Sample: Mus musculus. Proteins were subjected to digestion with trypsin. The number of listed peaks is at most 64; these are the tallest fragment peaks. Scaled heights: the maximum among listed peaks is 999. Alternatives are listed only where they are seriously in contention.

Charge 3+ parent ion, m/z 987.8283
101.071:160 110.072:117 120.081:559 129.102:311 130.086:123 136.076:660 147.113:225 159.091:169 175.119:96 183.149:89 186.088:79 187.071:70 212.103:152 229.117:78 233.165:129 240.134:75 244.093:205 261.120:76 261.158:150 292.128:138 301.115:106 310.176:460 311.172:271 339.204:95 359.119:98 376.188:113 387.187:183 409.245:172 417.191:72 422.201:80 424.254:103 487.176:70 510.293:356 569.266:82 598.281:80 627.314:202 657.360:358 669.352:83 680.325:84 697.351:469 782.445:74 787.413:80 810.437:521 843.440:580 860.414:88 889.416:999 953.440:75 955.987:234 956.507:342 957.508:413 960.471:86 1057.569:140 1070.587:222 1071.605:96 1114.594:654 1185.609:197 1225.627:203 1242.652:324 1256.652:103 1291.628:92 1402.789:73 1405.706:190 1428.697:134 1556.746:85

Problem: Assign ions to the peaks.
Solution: imm Q at 101.071, imm F at 120.081, y1-H2O at 129.102, y1-NH3 at 130.086, imm Y at 136.076, y1 at 147.113, imm W at 159.091, int. QG at 186.088, int. DA at 187.071, int. PN at 212.103, int. LD at 229.117, int. LF-CO at 233.165, b2-H2O at 240.134, int. DQ at 244.093, int. LF at 261.158, int. QY at 292.128, int. GDQ at 301.115, y2 at 310.176, int. PNV at 311.172, int. DAGD at 359.119, int. FLD at 376.188, b3 at 387.187, y3 at 409.245, int. PNVL at 424.254, y4 at 510.293, b5 at 598.281, y5 at 657.360, a6 at 669.352, b6-NH3 at 680.325, b6 at 697.351, a7 at 782.445, b7 at 810.437, y6 at 843.440, b15(2+) at 860.414, b8 at 957.508, y8 at 1057.569, b9 at 1070.587, y9 at 1114.594, b10 at 1185.609, y10-NH3 at 1225.627, y10 at 1242.652, b11 at 1256.652, y11 at 1405.706, b13 at 1428.697, b14 at 1556.746

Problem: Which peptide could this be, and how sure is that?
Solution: KEEPNVLFLDAGDQYQGTIWFTVYK (99%)